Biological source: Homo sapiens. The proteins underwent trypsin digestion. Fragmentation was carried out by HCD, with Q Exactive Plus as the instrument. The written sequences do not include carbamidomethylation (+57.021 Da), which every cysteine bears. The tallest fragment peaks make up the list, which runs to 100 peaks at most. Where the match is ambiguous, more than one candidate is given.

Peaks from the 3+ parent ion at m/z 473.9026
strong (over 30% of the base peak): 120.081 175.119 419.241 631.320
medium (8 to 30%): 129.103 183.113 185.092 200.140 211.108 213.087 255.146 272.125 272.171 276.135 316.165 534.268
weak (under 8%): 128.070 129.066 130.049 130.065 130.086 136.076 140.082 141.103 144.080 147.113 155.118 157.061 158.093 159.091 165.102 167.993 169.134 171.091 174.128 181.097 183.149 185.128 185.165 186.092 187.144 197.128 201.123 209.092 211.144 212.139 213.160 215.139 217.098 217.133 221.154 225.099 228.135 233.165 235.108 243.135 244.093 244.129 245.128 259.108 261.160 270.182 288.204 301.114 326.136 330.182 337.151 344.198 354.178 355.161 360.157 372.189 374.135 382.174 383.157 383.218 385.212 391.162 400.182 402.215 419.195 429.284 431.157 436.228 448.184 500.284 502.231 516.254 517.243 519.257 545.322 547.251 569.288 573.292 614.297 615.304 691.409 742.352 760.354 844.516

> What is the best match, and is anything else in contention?
ENKKMADEDALR (probable, 95%)

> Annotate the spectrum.
175.119 (y1), 288.204 (y2), 244.093 (b2), 372.189 (b3), 500.284 (b4), 631.320 (b5), 316.165 (b5++), 158.093 (y1-NH3), 354.178 (b3-H2O), 355.161 (b3-NH3), 614.297 (b5-NH3), 344.198 (a3)